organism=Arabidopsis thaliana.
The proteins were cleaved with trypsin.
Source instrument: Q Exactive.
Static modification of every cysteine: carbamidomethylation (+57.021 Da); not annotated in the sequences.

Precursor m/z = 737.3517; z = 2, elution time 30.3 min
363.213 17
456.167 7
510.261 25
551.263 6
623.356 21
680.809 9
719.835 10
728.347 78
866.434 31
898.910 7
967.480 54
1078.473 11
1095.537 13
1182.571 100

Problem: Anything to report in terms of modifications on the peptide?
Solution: No.

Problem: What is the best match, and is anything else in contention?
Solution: QYSQTQDLFTSR
Posterior probability: 99%

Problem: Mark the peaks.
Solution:
y4: 510.261
parent-H2O++: 728.347
y7: 866.434
y8: 967.480
y9: 1095.537
y10: 1182.571

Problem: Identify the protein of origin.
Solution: Uncharacterized aarF domain-containing protein kinase At5g05200, chloroplastic (At5g05200, Q9ASX5), residues 46 to 57; it is shared, with other genes numbering 2.

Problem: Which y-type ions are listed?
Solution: y4, y7, y8, y9 and y10.

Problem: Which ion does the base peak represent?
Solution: Peak at m/z 1182.571, assigned y10: the last 10 residues (SQTQDLFTSR), charge 1+.